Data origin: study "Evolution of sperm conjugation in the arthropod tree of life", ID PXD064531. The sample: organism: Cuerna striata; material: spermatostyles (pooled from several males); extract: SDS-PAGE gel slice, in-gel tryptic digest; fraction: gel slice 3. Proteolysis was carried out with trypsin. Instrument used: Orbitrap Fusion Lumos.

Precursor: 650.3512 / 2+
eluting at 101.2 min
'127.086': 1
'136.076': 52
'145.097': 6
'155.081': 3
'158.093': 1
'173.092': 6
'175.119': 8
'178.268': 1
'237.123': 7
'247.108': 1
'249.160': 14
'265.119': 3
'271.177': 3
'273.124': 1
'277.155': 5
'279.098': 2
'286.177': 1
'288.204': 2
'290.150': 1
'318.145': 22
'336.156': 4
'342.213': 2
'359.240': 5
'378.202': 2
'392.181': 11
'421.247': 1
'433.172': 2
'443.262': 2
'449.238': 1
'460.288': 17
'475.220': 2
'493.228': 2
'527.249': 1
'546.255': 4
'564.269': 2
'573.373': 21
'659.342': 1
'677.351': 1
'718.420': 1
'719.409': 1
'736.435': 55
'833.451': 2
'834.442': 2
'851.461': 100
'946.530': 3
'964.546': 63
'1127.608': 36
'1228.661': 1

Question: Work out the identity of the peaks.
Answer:
136.076 → Imm-Y
145.097 → a(2)
155.081 → b(2)-H2O
158.093 → y(1)-NH3
173.092 → b(2)
175.119 → y(1)
237.123 → internal-TY-CO
247.108 → internal-TY-H2O
249.160 → internal-YL-CO
265.119 → internal-TY
271.177 → y(2)-NH3
277.155 → internal-YL
279.098 → internal-DY
286.177 → internal-LTA
288.204 → y(2)
318.145 → b(3)-H2O
336.156 → b(3)
342.213 → y(3)-NH3
359.240 → y(3)
378.202 → internal-TYL
392.181 → internal-YLD
421.247 → a(4)
443.262 → y(4)-NH3
449.238 → b(4)
460.288 → y(4)
493.228 → internal-TYLD
546.255 → b(5)-H2O
564.269 → b(5)
573.373 → y(5)
718.420 → y(6)-H2O
719.409 → y(6)-NH3
736.435 → y(6)
833.451 → y(7)-H2O
834.442 → y(7)-NH3
851.461 → y(7)
946.530 → y(8)-H2O
964.546 → y(8)
1127.608 → y(9)
1228.661 → y(10)

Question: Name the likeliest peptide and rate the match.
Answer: ATYLDYLTALR - 0.99

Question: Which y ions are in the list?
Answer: y1, y2, y3, y4, y5, y6, y7, y8, y9 and y10.

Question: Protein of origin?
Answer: pyruvate kinase (g.37665, A0A1B6G4M4, Cuerna arida), residues 30 to 40 (not unique: other genes encoding it, 1).